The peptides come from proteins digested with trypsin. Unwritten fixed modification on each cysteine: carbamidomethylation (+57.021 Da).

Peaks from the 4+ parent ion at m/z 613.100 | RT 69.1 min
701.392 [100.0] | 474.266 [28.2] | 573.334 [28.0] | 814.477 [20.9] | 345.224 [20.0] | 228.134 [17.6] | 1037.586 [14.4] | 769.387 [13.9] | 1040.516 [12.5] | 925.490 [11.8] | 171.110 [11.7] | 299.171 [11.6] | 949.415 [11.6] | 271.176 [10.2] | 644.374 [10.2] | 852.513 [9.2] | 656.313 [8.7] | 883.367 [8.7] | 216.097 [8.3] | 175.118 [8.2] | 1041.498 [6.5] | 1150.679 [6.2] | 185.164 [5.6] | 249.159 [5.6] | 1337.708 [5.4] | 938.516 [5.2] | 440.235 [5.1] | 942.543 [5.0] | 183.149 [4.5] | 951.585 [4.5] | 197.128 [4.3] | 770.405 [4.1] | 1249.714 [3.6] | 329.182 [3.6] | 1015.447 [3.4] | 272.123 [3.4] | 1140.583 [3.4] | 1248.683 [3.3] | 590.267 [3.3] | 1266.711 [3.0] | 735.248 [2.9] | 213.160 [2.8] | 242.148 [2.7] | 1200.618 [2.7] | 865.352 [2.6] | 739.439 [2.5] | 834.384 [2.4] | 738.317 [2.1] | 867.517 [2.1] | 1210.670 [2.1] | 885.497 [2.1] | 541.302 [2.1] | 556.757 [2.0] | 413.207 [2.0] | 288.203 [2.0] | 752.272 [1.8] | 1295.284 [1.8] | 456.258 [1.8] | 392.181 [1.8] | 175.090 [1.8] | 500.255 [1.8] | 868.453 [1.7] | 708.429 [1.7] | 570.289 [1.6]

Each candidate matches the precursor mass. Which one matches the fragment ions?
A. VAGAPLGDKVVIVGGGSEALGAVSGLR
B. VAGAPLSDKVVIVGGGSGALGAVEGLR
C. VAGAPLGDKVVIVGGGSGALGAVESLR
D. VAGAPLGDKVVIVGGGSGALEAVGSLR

B. Match counts for b and y ions: 7 for A, 13 for B, 6 for C and 6 for D.

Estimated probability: 99%
Peak assignments:
171.110 b2
175.118 y1
185.164 VI-CO internal
213.160 VI internal
216.097 SGA internal
228.134 b3
242.148 GAL internal
271.176 y2-NH3
288.203 y2
299.171 b4
329.182 SGAL internal
345.224 y3
456.258 y4-H2O
474.266 y4
573.334 y5
644.374 y6
701.392 y7
814.477 y8
942.543 y10
1150.679 b12